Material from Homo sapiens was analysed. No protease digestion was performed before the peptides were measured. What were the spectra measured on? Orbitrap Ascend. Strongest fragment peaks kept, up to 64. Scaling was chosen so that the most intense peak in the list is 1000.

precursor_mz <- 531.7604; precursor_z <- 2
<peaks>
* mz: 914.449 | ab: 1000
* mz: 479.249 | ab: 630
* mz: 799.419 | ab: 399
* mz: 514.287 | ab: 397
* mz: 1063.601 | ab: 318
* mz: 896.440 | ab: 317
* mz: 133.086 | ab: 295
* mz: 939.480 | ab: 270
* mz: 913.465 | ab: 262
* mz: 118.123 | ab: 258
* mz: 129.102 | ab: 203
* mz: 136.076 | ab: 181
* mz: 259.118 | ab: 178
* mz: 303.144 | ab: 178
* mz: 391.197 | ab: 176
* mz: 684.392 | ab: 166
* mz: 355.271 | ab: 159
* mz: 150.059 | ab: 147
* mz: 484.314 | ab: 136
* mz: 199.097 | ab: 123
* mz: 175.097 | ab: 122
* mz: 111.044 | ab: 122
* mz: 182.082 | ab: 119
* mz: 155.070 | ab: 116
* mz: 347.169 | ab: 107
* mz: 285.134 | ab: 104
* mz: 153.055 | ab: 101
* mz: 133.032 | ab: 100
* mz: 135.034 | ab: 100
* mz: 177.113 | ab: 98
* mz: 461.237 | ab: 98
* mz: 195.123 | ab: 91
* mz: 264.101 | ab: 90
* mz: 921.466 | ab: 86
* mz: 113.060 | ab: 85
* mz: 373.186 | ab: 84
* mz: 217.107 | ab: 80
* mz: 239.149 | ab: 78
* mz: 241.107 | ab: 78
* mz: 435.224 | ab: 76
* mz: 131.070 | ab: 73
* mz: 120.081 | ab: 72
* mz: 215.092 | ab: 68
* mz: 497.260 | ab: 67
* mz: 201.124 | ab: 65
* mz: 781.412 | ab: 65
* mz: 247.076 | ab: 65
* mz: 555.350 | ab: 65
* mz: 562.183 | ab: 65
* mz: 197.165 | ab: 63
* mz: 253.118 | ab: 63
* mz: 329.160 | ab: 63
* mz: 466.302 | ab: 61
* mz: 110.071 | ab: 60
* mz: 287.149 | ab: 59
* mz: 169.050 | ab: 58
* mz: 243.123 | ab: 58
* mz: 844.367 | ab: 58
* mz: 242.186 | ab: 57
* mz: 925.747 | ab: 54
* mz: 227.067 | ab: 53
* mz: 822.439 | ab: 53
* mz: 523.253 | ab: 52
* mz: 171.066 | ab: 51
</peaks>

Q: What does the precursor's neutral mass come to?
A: 1061.506 Da, found by subtracting 1.00728 from the m/z and multiplying the difference by 2.

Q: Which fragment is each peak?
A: b7 799.42, b8-NH3 896.44, b8 913.47, b6 684.39, b3 355.27, y1 150.06, b4 484.31, y2 264.10, b7-H2O 781.41, y2-NH3 247.08, b5 555.35, y5-NH3 562.18, b4-H2O 466.30, b2 242.19

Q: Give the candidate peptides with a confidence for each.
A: {"KLIEAEDNM": "99%"}

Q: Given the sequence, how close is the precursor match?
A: The mass error is -0.1 ppm, as the calculated m/z is 531.7604.

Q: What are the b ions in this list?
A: b2, b3, b4, b5, b6, b7 and b8.

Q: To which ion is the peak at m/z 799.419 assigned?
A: Identity of m/z 799.419: b7 - the first 7 residues (KLIEAED), charge 1+.

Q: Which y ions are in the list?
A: y1 and y2.